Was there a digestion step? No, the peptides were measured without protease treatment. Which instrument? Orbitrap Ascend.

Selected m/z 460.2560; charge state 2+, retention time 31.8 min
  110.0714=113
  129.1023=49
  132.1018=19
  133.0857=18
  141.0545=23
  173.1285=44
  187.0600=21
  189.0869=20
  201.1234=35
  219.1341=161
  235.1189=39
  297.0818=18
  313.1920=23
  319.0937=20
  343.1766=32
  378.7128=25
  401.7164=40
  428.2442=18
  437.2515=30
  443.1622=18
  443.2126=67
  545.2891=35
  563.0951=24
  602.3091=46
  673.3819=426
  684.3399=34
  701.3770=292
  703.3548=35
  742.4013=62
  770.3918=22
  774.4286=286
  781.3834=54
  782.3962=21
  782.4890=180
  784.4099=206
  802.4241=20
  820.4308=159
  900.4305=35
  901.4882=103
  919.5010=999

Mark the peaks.
y2 +TV 219.1341, b4 545.2891, b5 +G 602.3091, b6 +V 701.3770, b7 +T 802.4241, b7 2+ 401.7164, y2-H2O 201.1234, b7-H2O 784.4099, a6 673.3819, a7 774.4286, precursor 919.5010

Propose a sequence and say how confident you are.
REKMGVTV, 0.98

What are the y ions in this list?
y2.

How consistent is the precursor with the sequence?
Calc. m/z 460.2551, error +1.9 ppm.

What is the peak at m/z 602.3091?
Ion b5 is the peak at m/z 602.3091: the first 5 residues (REKMG), charge 1+.

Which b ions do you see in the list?
b4, b5, b6 and b7.